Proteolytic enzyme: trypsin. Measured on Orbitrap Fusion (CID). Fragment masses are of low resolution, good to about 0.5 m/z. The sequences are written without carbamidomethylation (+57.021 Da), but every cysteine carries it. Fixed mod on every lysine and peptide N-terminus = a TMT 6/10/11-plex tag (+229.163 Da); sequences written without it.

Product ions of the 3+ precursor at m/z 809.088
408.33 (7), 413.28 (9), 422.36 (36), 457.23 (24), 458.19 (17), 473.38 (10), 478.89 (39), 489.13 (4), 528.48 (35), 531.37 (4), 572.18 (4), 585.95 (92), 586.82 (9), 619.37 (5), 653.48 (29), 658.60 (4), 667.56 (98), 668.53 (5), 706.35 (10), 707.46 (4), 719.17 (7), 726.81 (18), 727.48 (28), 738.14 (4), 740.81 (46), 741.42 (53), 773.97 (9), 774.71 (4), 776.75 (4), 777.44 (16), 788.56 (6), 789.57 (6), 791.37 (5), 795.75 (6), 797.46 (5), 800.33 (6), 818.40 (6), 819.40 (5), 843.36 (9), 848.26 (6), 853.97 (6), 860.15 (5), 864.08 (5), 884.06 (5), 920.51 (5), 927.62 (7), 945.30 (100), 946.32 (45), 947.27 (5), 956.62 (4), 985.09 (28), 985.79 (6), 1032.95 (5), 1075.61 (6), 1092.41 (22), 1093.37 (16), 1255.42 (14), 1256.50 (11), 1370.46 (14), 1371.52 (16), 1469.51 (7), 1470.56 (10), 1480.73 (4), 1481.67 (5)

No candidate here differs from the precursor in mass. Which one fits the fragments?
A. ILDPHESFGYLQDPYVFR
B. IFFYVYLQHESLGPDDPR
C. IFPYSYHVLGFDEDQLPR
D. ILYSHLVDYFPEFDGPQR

Answer: D
Matches among the b and y ions: 3 for A, 2 for B, 2 for C and 27 for D.

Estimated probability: 99%
Annotation: 945.30 y8; 667.56 b9++; 585.95 b8++; 740.81 b10++; 946.32 y8 isotope; 478.89 b6++; 422.36 b5++; 528.48 b7++; 985.09 b14++; 457.23 y4; 1092.41 y9; 726.81 y12-NH3++ or y12-H2O++; 1093.37 y9 isotope; 1370.46 y11; 1255.42 y10; 1256.50 y10 isotope; 473.38 y8++; 706.35 b4; 413.28 b5-H2O++; 843.36 b5; 719.17 y6; 927.62 b13++; 1469.51 y12; 853.97 b12++; 848.26 y7; 1032.95 y17-H2O++; 619.37 b3; 572.18 y5; 707.46 b4 isotope; 956.62 b6; 1480.73 b10